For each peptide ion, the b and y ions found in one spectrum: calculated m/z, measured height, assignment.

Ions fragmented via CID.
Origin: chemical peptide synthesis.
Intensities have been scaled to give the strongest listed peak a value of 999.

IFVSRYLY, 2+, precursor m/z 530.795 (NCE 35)
182.081 380 y1
261.160 430 b2
295.165 80 y2
302.184 10 b5^2+
360.228 100 b3
383.716 90 b6^2+
400.719 70 y6^2+
440.258 480 b7^2+
447.260 50 b4
458.229 60 y3
474.253 110 y7^2+
603.361 70 b5
614.330 60 y4
701.362 350 y5
766.425 150 b6
800.430 999 y6
879.509 699 b7
947.499 60 y7

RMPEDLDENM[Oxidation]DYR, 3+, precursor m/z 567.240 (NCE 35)
175.119 196 y1
227.108 39 y3^2+
288.149 176 b2
300.626 59 y4^2+
315.139 39 b5^2+
338.182 568 y2
357.647 353 y5^2+
371.681 294 b6^2+
385.202 39 b3
422.169 274 y6^2+
429.195 313 b7^2+
453.209 999 y3
479.682 568 y7^2+
493.716 509 b8^2+
514.244 215 b4
536.224 255 y8^2+
550.737 548 b9^2+
593.738 39 y9^2+
600.245 313 y4
624.255 685 b10^2+
629.271 529 b5
658.259 529 y10^2+
681.769 274 b11^2+
706.785 78 y11^2+
714.288 548 y5
742.355 470 b6
763.300 411 b12^2+
772.306 59 y12^2+
843.330 235 y6
857.382 294 b7
958.357 215 y7
986.425 235 b8

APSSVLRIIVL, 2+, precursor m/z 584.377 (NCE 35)
231.170 220 y2
256.129 20 b3
343.161 10 b4
344.254 10 y3
356.211 20 b7^2+
412.753 110 b8^2+
442.230 50 b5
457.338 10 y4
469.295 440 b9^2+
500.332 20 y9^2+
518.829 999 b10^2+
548.858 100 y10^2+
555.314 30 b6
613.440 70 y5
711.415 80 b7
726.524 190 y6
824.499 140 b8
825.592 80 y7
912.624 30 y8
937.583 559 b9
999.656 60 y9
1036.651 70 b10

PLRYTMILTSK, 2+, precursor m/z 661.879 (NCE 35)
234.145 196 y2
335.193 294 y3
367.245 98 b3
381.702 20 b6^2+
397.228 137 y7^2+
438.244 176 b7^2+
448.277 235 y4
494.786 98 b8^2+
530.309 59 b4
545.310 78 b9^2+
556.810 59 y9^2+
561.361 98 y5
588.826 59 b10^2+
613.352 39 y10^2+
631.356 118 b5
692.401 39 y6
762.397 235 b6
793.449 39 y7
875.481 999 b7
956.512 137 y8
988.565 901 b8
1089.613 509 b9
1112.613 20 y9
1176.645 235 b10

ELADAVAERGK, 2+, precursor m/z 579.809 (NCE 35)
243.134 82 b2
314.171 41 b3
330.195 20 y6^2+
360.235 224 y3
365.714 449 y7^2+
423.227 102 y8^2+
429.198 122 b4
458.746 550 y9^2+
489.278 245 y4
500.235 122 b5
515.288 265 y10^2+
560.315 999 y5
599.304 61 b6
659.383 591 y6
670.341 41 b7
730.421 693 y7
799.383 61 b8
845.448 347 y8
916.485 326 y9
955.484 61 b9
1012.506 82 b10

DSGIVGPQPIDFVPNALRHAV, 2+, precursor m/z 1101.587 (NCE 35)
326.182 20 y3
373.172 20 b4
472.240 20 b5
482.283 40 y4
529.262 10 b6
595.367 30 y5
666.405 40 y6
724.904 90 y13^2+
754.373 40 b8
780.448 60 y7
788.933 10 y14^2+
837.460 160 y15^2+
865.970 480 y16^2+
877.500 999 y8
915.505 180 y17^2+
964.510 60 b10
972.047 30 y18^2+
976.569 140 y9
1000.557 110 y19^2+
1007.529 110 b19^2+
1043.047 290 b20^2+
1044.073 500 y20^2+
1079.537 50 b11
1123.637 430 y10
1226.605 40 b12
1238.664 230 y11
1325.674 150 b13
1351.748 20 y12
1448.801 450 y13
1673.912 70 y15
1720.891 20 b17
1730.934 160 y16
1830.002 30 y17
1876.992 40 b18

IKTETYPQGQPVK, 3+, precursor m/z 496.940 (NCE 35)
242.186 20 b2
343.234 40 y3
368.697 180 b6^2+
377.216 999 y7^2+
417.224 30 b7^2+
458.748 50 y8^2+
471.293 10 y4
472.277 50 b4
481.253 100 b8^2+
528.314 120 y5
573.324 50 b5
624.317 100 y11^2+
656.373 40 y6
671.854 70 b12^2+
688.364 20 y12^2+
736.388 360 b6
753.425 180 y7

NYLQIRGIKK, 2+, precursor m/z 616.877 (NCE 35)
275.208 175 y2
278.114 287 b2
301.211 25 y5^2+
357.753 87 y6^2+
388.292 50 y3
391.198 549 b3
421.782 75 y7^2+
423.235 62 b7^2+
445.313 325 y4
478.324 537 y8^2+
479.777 62 b8^2+
519.256 100 b4
543.825 212 b9^2+
559.856 487 y9^2+
601.414 500 y5
632.340 62 b5
714.498 375 y6
788.441 287 b6
842.557 599 y7
845.463 125 b7
955.641 412 y8
958.547 961 b8
1086.642 999 b9

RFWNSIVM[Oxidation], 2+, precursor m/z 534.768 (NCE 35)
166.053 340 y1
265.122 589 y2
304.177 20 b2
378.206 60 y3
402.711 30 b6^2+
452.245 130 b7^2+
465.238 100 y4
490.256 60 b3
579.281 40 y5
604.299 80 b4
691.331 70 b5
765.360 10 y6
804.415 789 b6
903.484 999 b7

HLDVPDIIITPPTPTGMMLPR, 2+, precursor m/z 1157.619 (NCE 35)
366.177 10 b3
465.246 100 b4
677.325 60 b6
762.917 20 y14^2+
790.409 80 b7
902.459 60 y8
903.493 160 b8
975.034 20 y18^2+
1016.578 230 b9
1022.036 30 b19^2+
1070.563 10 b20^2+
1100.559 90 y10
1117.625 609 b10
1197.612 999 y11
1214.678 20 b11
1298.660 270 y12
1411.744 190 y13
1412.778 120 b13
1524.828 140 y14
1637.912 70 y15
1752.939 20 y16
1849.991 330 y17
1949.060 40 y18

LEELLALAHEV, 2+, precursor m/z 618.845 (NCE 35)
243.134 259 b2
247.129 59 y2
372.177 200 b3
384.188 482 y3
455.225 717 y4
485.261 317 b4
495.785 82 b9^2+
497.782 47 y9^2+
560.306 658 b10^2+
562.303 71 y10^2+
568.309 870 y5
598.345 611 b5
639.346 999 y6
669.382 658 b6
752.430 540 y7
782.466 611 b7
853.503 517 b8
865.514 259 y8
990.562 470 b9
994.557 482 y9
1119.604 153 b10
1123.599 24 y10

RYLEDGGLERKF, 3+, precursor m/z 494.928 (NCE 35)
166.086 40 y1
225.645 60 y3^2+
290.166 10 y4^2+
294.181 10 y2
320.172 20 b2
339.166 10 b5^2+
346.708 60 y5^2+
367.677 10 b6^2+
375.219 80 y6^2+
396.188 20 b7^2+
403.730 999 y7^2+
433.256 100 b3
450.282 60 y3
452.730 20 b8^2+
461.243 140 y8^2+
562.298 160 b4
579.325 190 y4
595.302 50 b10^2+
659.349 260 b11^2+
663.838 30 y11^2+
677.325 480 b5
692.409 40 y5
734.347 40 b6
749.430 30 y6
791.368 140 b7
806.452 20 y7
904.452 10 b8
921.479 10 y8
1033.495 30 b9